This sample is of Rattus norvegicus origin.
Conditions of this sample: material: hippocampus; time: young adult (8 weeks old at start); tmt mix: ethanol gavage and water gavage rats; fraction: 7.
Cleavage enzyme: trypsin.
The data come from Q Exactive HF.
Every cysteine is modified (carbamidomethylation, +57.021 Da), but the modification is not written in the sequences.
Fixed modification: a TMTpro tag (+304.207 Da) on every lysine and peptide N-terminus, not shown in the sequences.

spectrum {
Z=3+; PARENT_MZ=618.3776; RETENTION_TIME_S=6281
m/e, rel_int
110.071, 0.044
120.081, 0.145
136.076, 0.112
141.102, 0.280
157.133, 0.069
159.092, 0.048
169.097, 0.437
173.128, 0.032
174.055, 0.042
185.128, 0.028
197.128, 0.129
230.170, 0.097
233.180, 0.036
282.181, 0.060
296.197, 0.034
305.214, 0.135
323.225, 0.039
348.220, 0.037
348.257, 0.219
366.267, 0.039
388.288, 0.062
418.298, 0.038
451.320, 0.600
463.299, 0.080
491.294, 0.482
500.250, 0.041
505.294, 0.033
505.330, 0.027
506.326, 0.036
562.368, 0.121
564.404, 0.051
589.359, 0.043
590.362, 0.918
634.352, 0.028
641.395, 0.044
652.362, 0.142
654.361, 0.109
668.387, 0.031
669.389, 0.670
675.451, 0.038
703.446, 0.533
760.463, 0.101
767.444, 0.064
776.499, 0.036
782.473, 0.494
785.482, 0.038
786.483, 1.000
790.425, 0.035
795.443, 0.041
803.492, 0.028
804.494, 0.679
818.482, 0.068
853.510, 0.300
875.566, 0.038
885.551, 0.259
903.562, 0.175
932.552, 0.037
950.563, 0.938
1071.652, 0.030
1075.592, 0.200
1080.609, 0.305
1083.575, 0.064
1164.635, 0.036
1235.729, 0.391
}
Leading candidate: WVITVPAIW(diox)K [highly likely]
Modifications: dioxidation on W9 | Calculated mass: 1852.1108 Da | Mass error: +0.1 ppm | Matched intensity: 76% | Cleavages seen: 9 of 9 | Precursor neutral mass: 1852.111 Da | Order taken from the database: none
Annotated peaks: 786.483: b4-H2O | 950.563: y5 | 590.362: b2 | 804.494: b4 | 669.389: y2 | 451.320: y1 | 703.446: b3 | 782.473: y3 | 491.294: b1 | 169.097: int. PA | 853.510: y4 | 141.102: int. PA-CO | 885.551: b5-H2O | 903.562: b5 | 652.362: y2-NH3 | 305.214: whole tag | 197.128: int. VP | 562.368: a2 | 463.299: a1 | 157.133: int. AI-CO | 282.181: int. PAI | 159.092: immonium W | 500.250: int. PAIW(diox) | 675.451: a3 | 875.566: a5 | 776.499: a4 | 1071.652: b7 | 185.128: int. AI